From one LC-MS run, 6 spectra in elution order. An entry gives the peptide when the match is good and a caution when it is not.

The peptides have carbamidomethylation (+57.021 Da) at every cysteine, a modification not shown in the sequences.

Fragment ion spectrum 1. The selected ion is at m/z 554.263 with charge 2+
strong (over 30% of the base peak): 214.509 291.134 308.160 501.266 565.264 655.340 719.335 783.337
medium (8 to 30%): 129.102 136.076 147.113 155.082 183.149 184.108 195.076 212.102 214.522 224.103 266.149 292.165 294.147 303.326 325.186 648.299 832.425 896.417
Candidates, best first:
1. NPIAM[Oxidation]AEAM[Oxidation]K, probability 0.99
Theoretical neutral mass: 1106.5100 Da
Fragment annotation: 719.335: y7-CH4SO | 783.337: y7 | 308.160: b3-NH3 | 565.264: y5 | 501.266: y5-CH4SO | 325.186: b3 | 648.299: y6-CH4SO | 129.102: y1-H2O | 147.113: y1 | 184.108: a2 | 212.102: b2 | 832.425: y8-CH4SO | 195.076: b2-NH3 | 294.147: y2 | 896.417: y8

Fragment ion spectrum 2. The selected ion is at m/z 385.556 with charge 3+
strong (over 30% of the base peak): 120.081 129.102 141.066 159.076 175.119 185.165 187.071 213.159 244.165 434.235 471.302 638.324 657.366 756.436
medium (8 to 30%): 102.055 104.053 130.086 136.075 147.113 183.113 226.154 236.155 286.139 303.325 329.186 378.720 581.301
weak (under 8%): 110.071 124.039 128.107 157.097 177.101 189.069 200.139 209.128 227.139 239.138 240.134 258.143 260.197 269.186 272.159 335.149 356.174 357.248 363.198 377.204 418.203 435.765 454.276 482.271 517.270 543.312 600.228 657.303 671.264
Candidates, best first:
1. GEVLVGEPAKR, probability 0.99
Theoretical neutral mass: 1153.6455 Da
Fragment annotation: 657.366: y6 | 471.302: y4 | 175.119: y1 | 187.071: b2 | 159.076: a2 | 756.436: y7 | 378.720: y7^2 | 236.155: y4^2 | 286.139: b3 | 329.186: y6^2 | 102.055: imm E | 258.143: a3 | 454.276: y4-NH3
Another precursor seems to contribute: MGFASTR/2 at m/z 385.19, with 189.069: b2 | 363.198: y3 | 434.235: y4 | 581.301: y5 | 638.324: y6

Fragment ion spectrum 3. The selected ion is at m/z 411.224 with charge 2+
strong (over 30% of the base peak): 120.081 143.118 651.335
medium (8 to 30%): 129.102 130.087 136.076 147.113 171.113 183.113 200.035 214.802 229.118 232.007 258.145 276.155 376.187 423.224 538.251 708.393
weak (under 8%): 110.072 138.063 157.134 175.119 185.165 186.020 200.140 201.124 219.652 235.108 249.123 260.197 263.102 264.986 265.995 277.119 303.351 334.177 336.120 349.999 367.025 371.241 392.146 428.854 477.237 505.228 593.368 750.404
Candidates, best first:
1. AVLDFEK, probability 0.99
Theoretical neutral mass: 820.4331 Da
Fragment annotation: 143.118: a2 | 651.335: y5 | 120.081: imm F | 538.251: y4 | 423.224: y3 | 129.102: y1-H2O | 147.113: y1 | 171.113: b2 | 258.145: y2-H2O | 276.155: y2 | 229.118: int LD | 130.087: y1-NH3 | 376.187: int LDF | 277.119: int FE | 235.108: int DF-CO | 201.124: int LD-CO | 249.123: int FE-CO | 392.146: int DFE | 505.228: int LDFE | 263.102: int DF | 750.404: y6

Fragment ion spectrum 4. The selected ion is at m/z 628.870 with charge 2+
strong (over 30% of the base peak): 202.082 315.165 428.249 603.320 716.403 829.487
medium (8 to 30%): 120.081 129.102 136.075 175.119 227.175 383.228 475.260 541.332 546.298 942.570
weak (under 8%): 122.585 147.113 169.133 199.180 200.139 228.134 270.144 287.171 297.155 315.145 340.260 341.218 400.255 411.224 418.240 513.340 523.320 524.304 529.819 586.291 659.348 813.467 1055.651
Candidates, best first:
1. SNLLIIGAGGVSR, probability 0.99
Theoretical neutral mass: 1255.7248 Da
Fragment annotation: 716.403: y8 | 603.320: y7 | 202.082: b2 | 315.165: b3 | 829.487: y9 | 428.249: b4 | 942.570: y10 | 475.260: y5 | 546.298: y6 | 227.175: int LL | 541.332: b5 | 175.119: y1 | 199.180: int LL-CO | 287.171: a3 | 400.255: a4 | 341.218: int NLL | 1055.651: y11 | 411.224: b4-NH3 | 523.320: b5-H2O | 297.155: b3-H2O | 200.139: int NL-CO | 340.260: int LLI | 418.240: y4 | 513.340: a5 | 586.291: y7-NH3 | 524.304: b5-NH3 | 228.134: int NL

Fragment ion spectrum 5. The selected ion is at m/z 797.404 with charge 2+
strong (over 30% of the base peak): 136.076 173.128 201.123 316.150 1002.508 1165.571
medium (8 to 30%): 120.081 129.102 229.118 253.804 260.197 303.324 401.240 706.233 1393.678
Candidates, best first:
1. TVDIYGNEVEVDLK, probability 0.90
Theoretical neutral mass: 1592.7934 Da
Fragment annotation: 316.150: b3 | 201.123: b2 | 173.128: a2 | 1002.508: y9 | 136.076: imm Y | 1165.571: y10 | 1393.678: y12 | 260.197: y2 | 229.118: int DI | 129.102: y1-H2O

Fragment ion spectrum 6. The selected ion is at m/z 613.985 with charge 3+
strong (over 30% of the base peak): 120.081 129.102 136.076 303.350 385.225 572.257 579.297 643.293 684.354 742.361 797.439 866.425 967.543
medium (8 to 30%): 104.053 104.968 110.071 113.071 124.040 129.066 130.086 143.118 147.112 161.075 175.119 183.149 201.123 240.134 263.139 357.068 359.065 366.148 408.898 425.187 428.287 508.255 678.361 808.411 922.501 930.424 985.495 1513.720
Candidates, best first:
1. LPTKDELLGMVAFMM[Oxidation]K, probability 0.60
2. LPTKDELLGMVAFM[Oxidation]MK, probability 0.35
Same sequence; the site is what is uncertain.
Fragment annotation (best match): 643.293: y5 | 120.081: imm F | 579.297: y5-CH4SO | 129.102: y1-H2O | 866.425: y8-CH4SO | 684.354: b6 | 742.361: y6 | 572.257: y4 | 797.439: b7 | 967.543: b9 | 678.361: y6-CH4SO | 183.149: a2 | 930.424: y8 | 425.187: y3 | 130.086: y1-NH3 | 104.053: imm M | 508.255: y4-CH4SO | 147.112: y1

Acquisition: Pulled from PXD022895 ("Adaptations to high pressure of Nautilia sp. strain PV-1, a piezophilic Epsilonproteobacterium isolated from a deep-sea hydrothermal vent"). The sample comes from Nautilia sp. PV-1. The study examines how hydrostatic pressure affects protein expression in a piezophilic, thermophilic, chemolithoautotrophic deep-sea vent bacterium. Cells were grown in a high-pressure continuous culture at high pressure (20 MPa) and low pressure, and in low-pressure batch culture, and compared by label-free spectral-counting proteomics with two biological and two technical replicates. Cells lysed in Laemmli buffer with sonication and urea, SDS-PAGE gel bands trypsin-digested, peptides desalted on a precolumn and separated on a 75 µm nano column; label-free spectral counting on Q Exactive HF with nanoelectrospray. enzyme=trypsin. Instrument | Q Exactive HF.